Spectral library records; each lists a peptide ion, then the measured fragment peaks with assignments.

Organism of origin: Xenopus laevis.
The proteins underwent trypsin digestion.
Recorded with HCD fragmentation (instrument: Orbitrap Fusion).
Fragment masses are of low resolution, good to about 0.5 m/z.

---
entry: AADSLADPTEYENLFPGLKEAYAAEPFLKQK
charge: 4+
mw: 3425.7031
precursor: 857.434
Mz: [129.01, 136.05, 143.07, 183.10, 185.04, 199.12, 201.17, 204.07, 258.04, 298.07, 310.15, 314.17, 316.04, 345.10, 380.75, 395.03, 403.25, 412.09, 413.30, 430.14, 440.12, 458.08, 571.33, 597.60, 696.94, 713.41, 758.62, 759.52, 760.43, 761.44, 762.40, 848.00, 851.82, 895.66, 896.44, 921.18, 928.68, 929.45, 961.50, 969.11, 970.08, 1025.91, 1029.49, 1031.67, 1054.56, 1082.89, 1083.63, 1130.03, 1138.65, 1140.30, 1147.68, 1166.10, 1194.50, 1228.77, 1229.51, 1230.16, 1285.45, 1293.56, 1294.49, 1343.76, 1344.67, 1392.80, 1394.61, 1451.02]
h: [219, 198, 179, 108, 109, 127, 131, 124, 256, 174, 122, 158, 143, 189, 133, 125, 130, 115, 149, 227, 133, 168, 103, 126, 121, 315, 101, 101, 524, 219, 146, 172, 200, 999, 496, 470, 485, 302, 249, 396, 270, 125, 121, 256, 115, 225, 157, 122, 116, 107, 232, 218, 188, 324, 164, 134, 104, 302, 128, 113, 225, 321, 107, 108]
ann: [null, "Imm-Y", "b2", null, null, null, null, null, "b3", null, null, null, null, "b4", "y6(2+)", null, "y3", null, null, null, "b5-H2O", "b5", null, "y16(3+) or y10(2+)", null, null, null, null, "y6", "y6 iso1", null, null, null, "y16(2+)", null, null, "y24(3+)", null, null, "y17(2+)", null, "y18(2+)", null, "y9", null, "y19(2+)", null, null, null, null, null, null, "y10", "y21(2+)", null, null, null, "y22(2+)", null, "y23(2+)", null, null, "y12", null]
Estimated confidence: 99%

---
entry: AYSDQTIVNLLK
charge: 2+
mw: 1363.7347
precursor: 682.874
Mz: [130.12, 136.07, 142.96, 147.12, 173.15, 185.16, 201.07, 207.06, 235.09, 244.06, 260.20, 272.02, 314.15, 315.19, 327.14, 331.12, 341.09, 343.10, 423.08, 428.15, 433.09, 440.17, 470.25, 487.26, 545.06, 546.21, 552.32, 553.39, 586.28, 587.21, 629.59, 665.27, 666.27, 699.26, 700.40, 751.14, 767.24, 774.26, 778.32, 779.35, 800.46, 801.47, 853.29, 889.44, 906.36, 907.44, 921.35, 922.28, 928.47, 1021.42, 1022.48, 1043.51, 1050.41, 1092.46, 1093.45, 1112.61, 1113.57, 1130.52, 1131.62, 1179.45, 1221.48, 1222.50, 1223.56, 1250.52]
h: [252, 667, 659, 443, 241, 295, 361, 999, 332, 216, 356, 347, 89, 233, 130, 101, 90, 103, 265, 104, 149, 96, 123, 224, 86, 154, 384, 152, 320, 148, 120, 534, 173, 236, 126, 142, 67, 203, 250, 129, 273, 152, 67, 168, 210, 74, 290, 73, 122, 390, 247, 162, 132, 522, 271, 74, 89, 490, 385, 189, 208, 68, 78, 147]
ann: ["y1-NH3", "Imm-Y", null, "y1", null, null, null, "a2", "b2", null, "y2", null, null, null, null, null, null, null, null, null, null, null, "y4-NH3", "y4", null, null, null, null, "y5", "y5 iso1", null, null, null, "y6", "y6 iso1", null, null, null, null, null, "y7", "y7 iso1", null, null, null, null, null, null, "y8", null, null, "y9", null, null, null, "y10-H2O", "y10-NH3", "y10", "y10 iso1", null, null, null, null, null]
Estimated confidence: 99%

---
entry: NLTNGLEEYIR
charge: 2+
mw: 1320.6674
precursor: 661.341
Mz: [129.16, 136.05, 147.11, 169.13, 175.09, 183.14, 200.14, 216.11, 218.17, 228.13, 242.10, 244.14, 311.18, 312.14, 329.12, 333.19, 341.22, 380.33, 401.17, 426.29, 451.22, 461.27, 468.20, 481.25, 544.51, 558.11, 578.90, 580.19, 588.41, 597.45, 600.83, 621.51, 643.55, 707.82, 709.30, 710.30, 715.56, 731.11, 773.41, 808.40, 822.43, 823.34, 873.15, 879.41, 880.42, 916.63, 922.50, 963.42, 976.49, 993.48, 994.41, 1051.48, 1059.65, 1077.49, 1078.54, 1094.51, 1095.51, 1105.33, 1106.34, 1190.92, 1217.53, 1218.66, 1219.63, 1233.25]
h: [317, 171, 123, 115, 262, 218, 999, 123, 110, 425, 148, 111, 150, 100, 157, 110, 134, 126, 92, 105, 121, 79, 88, 82, 88, 98, 148, 207, 235, 94, 164, 123, 113, 93, 305, 167, 98, 80, 100, 108, 177, 101, 101, 489, 201, 64, 116, 68, 141, 522, 406, 73, 83, 166, 196, 854, 627, 42, 49, 39, 64, 149, 53, 42]
ann: [null, "Imm-Y", null, null, "y1", null, "a2", null, null, "b2", null, null, "b3-H2O", null, "b3", null, null, null, null, "b4-NH3", "y3", null, null, null, null, null, null, "y4", null, null, null, null, null, null, "y5", "y5 iso1", null, null, null, null, "y6", "y6 iso1", null, "y7", "y7 iso1", null, null, null, "y8-NH3", "y8", "y8 iso1", null, null, "y9-NH3", null, "y9", "y9 iso1", null, null, null, null, null, null, null]
Estimated confidence: 99%

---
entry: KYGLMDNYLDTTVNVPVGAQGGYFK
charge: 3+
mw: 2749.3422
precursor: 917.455
Mz: [129.04, 136.00, 169.08, 186.17, 197.05, 199.13, 214.15, 227.23, 282.13, 294.21, 315.22, 342.18, 453.20, 462.24, 512.55, 513.41, 571.20, 572.29, 593.30, 607.52, 652.48, 676.96, 690.37, 691.26, 699.49, 706.34, 708.38, 715.87, 726.11, 727.13, 798.76, 822.43, 827.36, 828.40, 856.17, 864.57, 865.29, 926.50, 927.50, 929.68, 968.65, 985.43, 986.45, 1023.51, 1024.48, 1025.44, 1035.19, 1098.56, 1099.56, 1100.43, 1104.72, 1111.73, 1122.54, 1213.57, 1214.57, 1235.28, 1236.62, 1237.65, 1263.77, 1314.56, 1397.57, 1398.62, 1415.70, 1416.57]
h: [234, 103, 138, 58, 66, 70, 66, 40, 68, 48, 40, 50, 47, 44, 260, 39, 98, 56, 45, 58, 73, 54, 205, 70, 169, 55, 67, 40, 76, 45, 46, 60, 251, 149, 54, 108, 70, 128, 55, 44, 62, 102, 74, 999, 697, 235, 55, 117, 107, 40, 44, 36, 76, 100, 89, 58, 111, 128, 35, 52, 66, 86, 41, 62]
ann: ["y1-H2O", "Imm-Y", null, null, null, null, null, null, null, "y2", null, null, null, "b4", "y10(2+)", null, "y5", null, "b5", null, null, null, "b6-H2O", null, "b12-H2O(2+) or y6", null, "b6", null, null, null, null, "b7", "y8", "y8 iso1", null, "b15(2+)", null, "y9", "y9 iso1", null, null, "b8", "b8 iso1", "y10", "y10 iso1", null, null, "b9", null, null, null, null, "y11", "b10", "b10 iso1", null, "y12", null, null, "b11", null, "b12-NH3", "b12", null]
Estimated confidence: 99%

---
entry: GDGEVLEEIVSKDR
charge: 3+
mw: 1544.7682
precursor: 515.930
Mz: [127.01, 145.06, 173.03, 175.05, 185.15, 187.06, 201.07, 213.14, 215.12, 230.12, 243.08, 259.09, 302.36, 313.16, 341.09, 342.17, 359.08, 372.17, 414.93, 418.39, 471.26, 479.31, 488.29, 498.12, 505.27, 544.84, 594.21, 594.86, 604.33, 605.33, 642.53, 655.90, 659.49, 687.49, 700.33, 704.41, 717.39, 718.39, 787.50, 788.57, 819.44, 820.48, 830.41, 846.41, 847.37, 848.32, 932.49, 957.48, 959.53, 975.45, 976.41, 977.38, 1057.62, 1058.55, 1071.12, 1079.43, 1088.60, 1089.63, 1106.58, 1187.81, 1199.49, 1217.61]
h: [608, 237, 548, 396, 999, 429, 247, 336, 259, 192, 230, 226, 111, 378, 216, 134, 186, 233, 225, 146, 150, 197, 416, 128, 572, 695, 289, 216, 695, 185, 69, 74, 63, 234, 129, 82, 391, 128, 234, 104, 562, 110, 79, 486, 335, 73, 194, 88, 60, 469, 305, 94, 28, 29, 20, 22, 145, 127, 33, 24, 23, 11]
ann: [null, "a2", "b2", "y1", null, null, null, null, null, "b3", null, null, null, null, "b4-H2O", null, "b4", null, "y7-H2O(2+) or b8(2+)", null, null, "y8-H2O(2+)", "y8(2+)", null, "y4", "y9(2+)", "y10(2+)", null, "y5", "y5 iso1", null, null, null, "y12(2+)", "b7", null, "y6", "y6 iso1", null, null, null, null, null, "y7", "y7 iso1", null, null, "y8-H2O", null, "y8", "y8 iso1", null, null, null, null, null, "y9", "y9 iso1", null, "y10", null, null]
Estimated confidence: 99%